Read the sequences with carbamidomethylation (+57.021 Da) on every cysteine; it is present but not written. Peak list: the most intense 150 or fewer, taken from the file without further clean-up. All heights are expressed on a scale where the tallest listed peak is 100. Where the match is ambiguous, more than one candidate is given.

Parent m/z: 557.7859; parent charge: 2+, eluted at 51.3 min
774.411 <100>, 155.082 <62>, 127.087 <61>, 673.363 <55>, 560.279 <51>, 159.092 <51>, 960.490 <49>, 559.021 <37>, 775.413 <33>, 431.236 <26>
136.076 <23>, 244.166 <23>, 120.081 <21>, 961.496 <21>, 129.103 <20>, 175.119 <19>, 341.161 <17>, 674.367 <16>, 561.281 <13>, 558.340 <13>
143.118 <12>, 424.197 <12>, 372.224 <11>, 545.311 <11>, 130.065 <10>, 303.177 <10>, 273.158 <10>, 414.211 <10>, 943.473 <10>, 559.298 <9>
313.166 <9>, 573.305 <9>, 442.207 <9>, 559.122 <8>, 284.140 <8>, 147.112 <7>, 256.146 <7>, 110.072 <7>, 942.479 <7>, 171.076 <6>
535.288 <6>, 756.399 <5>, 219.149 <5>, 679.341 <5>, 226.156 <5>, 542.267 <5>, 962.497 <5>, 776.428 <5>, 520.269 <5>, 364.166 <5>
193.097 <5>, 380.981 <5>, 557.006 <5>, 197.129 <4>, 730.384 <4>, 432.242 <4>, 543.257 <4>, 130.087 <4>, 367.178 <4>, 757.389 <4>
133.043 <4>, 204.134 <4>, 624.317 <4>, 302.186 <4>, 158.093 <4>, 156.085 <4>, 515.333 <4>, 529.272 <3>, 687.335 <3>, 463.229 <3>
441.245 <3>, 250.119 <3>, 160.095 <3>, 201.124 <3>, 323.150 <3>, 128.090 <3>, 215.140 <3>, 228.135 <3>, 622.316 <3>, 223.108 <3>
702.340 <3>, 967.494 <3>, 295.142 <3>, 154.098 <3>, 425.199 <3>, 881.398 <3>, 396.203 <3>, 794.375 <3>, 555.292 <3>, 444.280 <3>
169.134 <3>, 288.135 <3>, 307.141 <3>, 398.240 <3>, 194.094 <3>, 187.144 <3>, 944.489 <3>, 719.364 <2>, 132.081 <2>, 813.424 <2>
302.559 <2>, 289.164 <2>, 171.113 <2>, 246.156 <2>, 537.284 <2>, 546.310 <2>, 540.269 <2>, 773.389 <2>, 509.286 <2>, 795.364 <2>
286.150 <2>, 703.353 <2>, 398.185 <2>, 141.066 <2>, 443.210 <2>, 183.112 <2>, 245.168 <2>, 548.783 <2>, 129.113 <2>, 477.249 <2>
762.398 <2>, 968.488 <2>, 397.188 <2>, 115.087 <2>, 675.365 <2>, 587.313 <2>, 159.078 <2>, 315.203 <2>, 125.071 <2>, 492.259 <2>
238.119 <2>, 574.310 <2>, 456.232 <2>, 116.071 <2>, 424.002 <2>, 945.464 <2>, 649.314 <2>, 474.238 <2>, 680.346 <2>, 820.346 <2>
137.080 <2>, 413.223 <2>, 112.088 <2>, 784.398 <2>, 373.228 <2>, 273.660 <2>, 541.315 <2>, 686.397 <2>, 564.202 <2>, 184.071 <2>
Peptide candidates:
1. GPWTIEQGAR [0.99]
Modifications: none
Formula: C49H75N15O15
Mass error: +0.5 ppm
Backbone bonds with an ion: 9 of 9
Protein: carbonyl reductase (NADPH) (GEV33_006520, A0A8J6HKG1)
Taxon: Tenebrio molitor
Neutral mass: 1113.557 Da
Marked peaks: y7 = 774.411 | b2 = 155.082 | a2 = 127.087 | y6 = 673.363 | y5 = 560.279 | imm. W = 159.092 | y8 = 960.490 | y7 isotope = 775.413 | y4 = 431.236 | y8 isotope = 961.496 | y1 = 175.119 | b3 = 341.161 | y6 isotope = 674.367 | y5 isotope = 561.281 | b4-18 = 424.197 | y3 = 303.177 | y4-17 = 414.211 | a3 = 313.166 | b4 = 442.207 | internal PW = 284.140 | internal PW-28 = 256.146 | y8-18 = 942.479 | y7-18 = 756.399 | y5-18 = 542.267 | y8 2nd isotope = 962.497 | y9-18^2+ = 520.269 | internal TI-18 = 197.129 | y4 isotope = 432.242 | y5-17 = 543.257 | y7-17 = 757.389 | y1-17 = 158.093 | b2 isotope = 156.085 | y9^2+ = 529.272 | imm. W isotope = 160.095 | b3-18 = 323.150 | a2 isotope = 128.090 | internal TI = 215.140 | b4-18 isotope = 425.199 | b5 = 555.292 | internal WT = 288.135 | internal TI-28 = 187.144 | y2 = 246.156 | b5-18 = 537.284 | b7-17 = 795.364 | y3-17 = 286.150 | b4 isotope = 443.210 | prec-18^2+ = 548.783 | imm. R = 129.113 | y6 2nd isotope = 675.365 | y4-18 = 413.223 | imm. R-17 = 112.088

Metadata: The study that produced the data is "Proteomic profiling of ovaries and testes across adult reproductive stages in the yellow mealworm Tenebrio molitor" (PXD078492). Organism: Tenebrio molitor. Conditions of this sample: material: ovary; time: 1 days post-eclosion. The peptides result from digestion with trypsin. Spectra were recorded on Q Exactive HF using HCD fragmentation.